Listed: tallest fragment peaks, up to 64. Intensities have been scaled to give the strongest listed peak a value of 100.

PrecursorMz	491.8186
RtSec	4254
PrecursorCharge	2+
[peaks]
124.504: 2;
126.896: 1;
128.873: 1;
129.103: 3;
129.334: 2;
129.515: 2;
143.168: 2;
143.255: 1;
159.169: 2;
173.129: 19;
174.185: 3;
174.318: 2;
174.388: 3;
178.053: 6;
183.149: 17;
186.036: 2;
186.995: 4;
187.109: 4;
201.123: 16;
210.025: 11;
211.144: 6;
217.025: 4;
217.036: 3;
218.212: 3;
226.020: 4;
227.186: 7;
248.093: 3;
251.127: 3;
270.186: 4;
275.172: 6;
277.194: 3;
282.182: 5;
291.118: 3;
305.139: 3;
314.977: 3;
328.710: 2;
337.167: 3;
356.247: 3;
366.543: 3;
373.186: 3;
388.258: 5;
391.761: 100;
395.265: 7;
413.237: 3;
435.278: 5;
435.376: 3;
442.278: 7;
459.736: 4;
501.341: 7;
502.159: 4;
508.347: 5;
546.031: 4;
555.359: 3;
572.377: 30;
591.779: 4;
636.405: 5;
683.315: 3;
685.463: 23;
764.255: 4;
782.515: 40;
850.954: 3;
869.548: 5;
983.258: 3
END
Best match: LSPLALIQK (0.99)
Modified residues: none | Chemical formula: C46H83N11O12 | Mass error: +0.4 ppm | Share of listed intensity explained: 67% | Bond coverage: 7 of 8 | Species: Dehalococcoides mccartyi | Residues the ladder does not order: Q8-K9
Interpreted peaks: 129.103 [y1-H2O], 173.129 [a2], 183.149 [internal PL-CO], 201.123 [b2], 211.144 [internal PL], 275.172 [y2], 282.182 [internal PLA], 388.258 [y3], 391.761 [y7(2+)], 395.265 [internal PLAL], 435.278 [y8(2+)], 501.341 [y4], 508.347 [internal PLALI], 572.377 [y5], 636.405 [internal PLALIQ], 685.463 [y6], 782.515 [y7], 869.548 [y8]

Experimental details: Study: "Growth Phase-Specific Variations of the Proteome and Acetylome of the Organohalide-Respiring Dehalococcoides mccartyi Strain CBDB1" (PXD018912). Organism of origin: Dehalococcoides mccartyi CBDB1. Sample details: strain: CBDB1; material: cells; medium: carbonate-buffered synthetic medium with acetate, hydrogen and 1,2,3-trichlorobenzene. The sample was digested using trypsin.